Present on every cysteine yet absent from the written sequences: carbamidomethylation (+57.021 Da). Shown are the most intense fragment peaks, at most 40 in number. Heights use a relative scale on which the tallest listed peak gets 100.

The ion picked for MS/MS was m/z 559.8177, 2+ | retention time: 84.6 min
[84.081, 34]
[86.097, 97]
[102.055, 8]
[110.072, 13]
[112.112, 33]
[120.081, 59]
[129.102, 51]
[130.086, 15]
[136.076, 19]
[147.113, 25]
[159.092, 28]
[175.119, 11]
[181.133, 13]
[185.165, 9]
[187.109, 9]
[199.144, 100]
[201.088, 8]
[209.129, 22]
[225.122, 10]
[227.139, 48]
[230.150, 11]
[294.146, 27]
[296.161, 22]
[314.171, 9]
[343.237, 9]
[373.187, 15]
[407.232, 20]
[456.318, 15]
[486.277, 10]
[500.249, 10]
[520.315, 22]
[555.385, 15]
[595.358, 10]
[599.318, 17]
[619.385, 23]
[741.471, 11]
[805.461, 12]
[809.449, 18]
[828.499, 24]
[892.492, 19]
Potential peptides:
* [+26.0157]-LSSWVLLM[+15.9949]K: highly likely, 85%
Modified residues: an acetaldehyde adduct on the N-terminus and oxidation on M8
Monoisotopic mass: 1117.6206 Da
Precursor mass error: +0.3 ppm
Explained intensity: 77%
Bonds covered: 7 of 8
From protein: Alpha-1-antitrypsin (SERPINA1, P01009)
Organism: Homo sapiens
Order not shown by the fragments: L1-S2
Explained peaks:
[84.081, 34] <immonium K-17>
[86.097, 97] <immonium L/I>
[102.055, 8] <n/a>
[110.072, 13] <n/a>
[112.112, 33] <a1>
[120.081, 59] <n/a>
[129.102, 51] <y1-18>
[130.086, 15] <y1-17>
[136.076, 19] <n/a>
[147.113, 25] <y1>
[159.092, 28] <immonium W>
[175.119, 11] <n/a>
[181.133, 13] <n/a>
[185.165, 9] <n/a>
[187.109, 9] <n/a>
[199.144, 100] <a2>
[201.088, 8] <n/a>
[209.129, 22] <b2-18>
[225.122, 10] <n/a>
[227.139, 48] <b2>
[230.150, 11] <y2-64>
[294.146, 27] <y2>
[296.161, 22] <b3-18>
[314.171, 9] <b3>
[343.237, 9] <n/a>
[373.187, 15] <int SWV>
[407.232, 20] <y3>
[456.318, 15] <y4-64>
[486.277, 10] <n/a>
[500.249, 10] <b4>
[520.315, 22] <y4>
[555.385, 15] <y5-64>
[595.358, 10] <n/a>
[599.318, 17] <b5>
[619.385, 23] <y5>
[741.471, 11] <n/a>
[805.461, 12] <y6>
[809.449, 18] <n/a>
[828.499, 24] <y7-64>
[892.492, 19] <y7>

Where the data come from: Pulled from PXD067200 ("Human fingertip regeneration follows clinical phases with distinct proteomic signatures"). The analysed material came from Homo sapiens. Experimental condition: material: wound fluid; clinical group: fingertip amputation wound; treatment: silicone finger cap. Protease: trypsin. Instrument for these spectra: Q Exactive HF.